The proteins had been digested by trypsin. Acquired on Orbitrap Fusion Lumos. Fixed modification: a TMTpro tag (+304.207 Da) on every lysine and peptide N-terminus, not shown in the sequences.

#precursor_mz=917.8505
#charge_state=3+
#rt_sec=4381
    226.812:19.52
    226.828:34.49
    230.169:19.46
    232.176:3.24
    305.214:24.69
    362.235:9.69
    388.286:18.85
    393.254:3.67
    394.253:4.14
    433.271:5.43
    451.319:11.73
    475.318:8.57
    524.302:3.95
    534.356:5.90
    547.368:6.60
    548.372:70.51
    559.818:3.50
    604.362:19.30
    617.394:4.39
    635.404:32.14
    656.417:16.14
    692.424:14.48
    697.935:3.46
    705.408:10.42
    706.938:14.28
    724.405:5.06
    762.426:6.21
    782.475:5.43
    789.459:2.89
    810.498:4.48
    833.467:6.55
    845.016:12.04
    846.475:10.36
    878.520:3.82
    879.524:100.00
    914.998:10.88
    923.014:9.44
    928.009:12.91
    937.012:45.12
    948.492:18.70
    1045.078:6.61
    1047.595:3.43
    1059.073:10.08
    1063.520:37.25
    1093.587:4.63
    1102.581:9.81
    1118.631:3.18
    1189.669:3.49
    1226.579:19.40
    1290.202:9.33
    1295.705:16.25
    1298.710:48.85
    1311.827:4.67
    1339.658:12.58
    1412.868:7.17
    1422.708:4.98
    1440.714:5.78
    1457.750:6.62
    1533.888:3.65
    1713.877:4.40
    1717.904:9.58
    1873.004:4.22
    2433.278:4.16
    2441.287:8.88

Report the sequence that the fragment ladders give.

The precursor m/z of 917.8505 at charge 3+ translates to a neutral mass of 2750.530 Da.

From a start of water plus a proton (19.018), the y ions read from the C-terminal end:
y1 451.319: +432.301 = K(+304.21)
y2 548.372: +97.053 = P
y3 635.404: +87.032 = S
y4 782.475: +147.071 = F
y5 879.524: +97.049 = P
y6 1311.827: +432.303 = K(+304.21)
y7 1412.868: +101.041 = T
From the final y ion to the whole peptide (MH+): 1338.67 = a gap that this step does not resolve

b series, N-terminal residue first, counted from a proton (1.007):
b1 362.235: +361.228 = G with the terminal +304.21
b2 475.318: +113.083 = L/I
b3 604.362: +129.044 = E
b4 705.408: +101.046 = T
b5 762.426: +57.018 = G
b6 833.467: +71.041 = A
b7 948.492: +115.025 = D
b8 1063.520: +115.028 = D
b9 1226.579: +163.059 = Y
b10 1339.658: +113.079 = L/I
b11 1440.714: +101.056 = T
b12 1873.004: +432.290 = K(+304.21)

This spectrum was matched to GLETGADDYITKPFSPK, which has a computed mass of 2750.531 Da. The mass differences alone cannot distinguish L from I.

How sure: confident, 99%
Assigned peaks: y1 = 451.319 | y2 = 548.372 | y3 = 635.404 | y4 = 782.475 | y5 = 879.524 | y6 = 1311.827 | y6 2+ = 656.417 | y7 = 1412.868 | y7 2+ = 706.938 | y9 2+ = 845.016 | b1 = 362.235 | b2 = 475.318 | b3 = 604.362 | b4 = 705.408 | b5 = 762.426 | b6 = 833.467 | b7 = 948.492 | b8 = 1063.520 | b9 = 1226.579 | b10 = 1339.658 | b11 = 1440.714 | b12 = 1873.004 | b12 2+ = 937.012 | b14 2+ = 1059.073 | b15 2+ = 1102.581 | y3-H2O = 617.394 | y7-H2O 2+ = 697.935 | b11-H2O = 1422.708 | b12-H2O 2+ = 928.009 | b15-H2O 2+ = 1093.587 | int TK = 534.356 | int YITK = 810.498 | whole tag = 305.214